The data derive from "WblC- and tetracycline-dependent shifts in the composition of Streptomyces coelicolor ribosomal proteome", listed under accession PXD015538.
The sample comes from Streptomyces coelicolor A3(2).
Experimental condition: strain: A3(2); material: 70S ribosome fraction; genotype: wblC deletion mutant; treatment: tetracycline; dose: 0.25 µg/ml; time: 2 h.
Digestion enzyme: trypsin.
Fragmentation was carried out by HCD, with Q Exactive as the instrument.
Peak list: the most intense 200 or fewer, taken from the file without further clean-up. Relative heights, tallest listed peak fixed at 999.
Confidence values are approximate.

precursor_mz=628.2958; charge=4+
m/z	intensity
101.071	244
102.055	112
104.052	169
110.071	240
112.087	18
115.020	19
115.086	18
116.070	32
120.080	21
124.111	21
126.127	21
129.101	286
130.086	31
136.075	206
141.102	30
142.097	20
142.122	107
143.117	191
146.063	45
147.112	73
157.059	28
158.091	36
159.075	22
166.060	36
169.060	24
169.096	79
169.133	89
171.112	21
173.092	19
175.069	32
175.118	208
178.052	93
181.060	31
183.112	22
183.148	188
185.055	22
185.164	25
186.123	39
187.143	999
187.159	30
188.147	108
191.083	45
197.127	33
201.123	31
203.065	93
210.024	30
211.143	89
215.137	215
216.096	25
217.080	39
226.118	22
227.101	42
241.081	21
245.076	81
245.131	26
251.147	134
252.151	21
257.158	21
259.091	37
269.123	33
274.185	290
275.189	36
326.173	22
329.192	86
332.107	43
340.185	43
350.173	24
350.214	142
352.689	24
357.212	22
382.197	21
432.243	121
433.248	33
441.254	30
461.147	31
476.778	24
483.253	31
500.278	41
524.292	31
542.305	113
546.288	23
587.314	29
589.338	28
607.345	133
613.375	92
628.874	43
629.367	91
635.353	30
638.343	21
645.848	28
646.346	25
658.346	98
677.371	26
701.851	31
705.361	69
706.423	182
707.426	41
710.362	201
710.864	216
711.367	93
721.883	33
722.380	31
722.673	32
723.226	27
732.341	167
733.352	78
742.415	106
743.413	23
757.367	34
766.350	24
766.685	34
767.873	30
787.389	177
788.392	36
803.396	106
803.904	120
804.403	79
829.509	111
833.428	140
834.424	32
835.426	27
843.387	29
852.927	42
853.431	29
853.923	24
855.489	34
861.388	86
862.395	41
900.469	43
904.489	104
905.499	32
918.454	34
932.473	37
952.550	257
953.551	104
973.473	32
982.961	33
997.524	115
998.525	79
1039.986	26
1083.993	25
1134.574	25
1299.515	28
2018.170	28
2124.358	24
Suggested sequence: TLMSDEEVADERHPIEASPEVR (0.99)
Mods: none; Calculated monoisotopic mass: 2509.1755 Da; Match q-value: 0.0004; Protein match: Cytochrome bc1 complex Rieske iron-sulfur subunit (qcrA, Q9X807); Location: 122-143; Measured neutral mass: 2509.154 Da; Residues the ladder does not order: T1-L2, M3-E7, P19-E20
Peak identities: {"102.06": "imm E", "104.05": "imm M", "110.07": "imm H", "112.09": "imm R-NH3", "158.09": "y1-NH3", "175.12": "y1", "187.14": "a2", "188.15": "a2 13C", "197.13": "b2-H2O", "215.14": "b2", "257.16": "y2-NH3", "274.19": "y2", "275.19": "y2 13C", "332.11": "SDE internal", "340.19": "PIE internal", "461.15": "SDEE internal", "483.25": "y4-NH3", "500.28": "y4", "587.31": "y5", "645.85": "y11^2", "646.35": "y11^2 13C", "658.35": "y6", "701.85": "y12-NH3^2", "710.36": "y12^2", "710.86": "y12^2 13C", "711.37": "y12^2 13C2", "767.87": "y13^2", "787.39": "y7", "788.39": "y7 13C", "803.40": "y14^2", "803.90": "y14^2 13C", "804.40": "y14^2 13C2", "852.93": "y15^2", "853.43": "y15^2 13C", "900.47": "y8", "997.52": "y9", "998.53": "y9 13C", "1134.57": "y10"}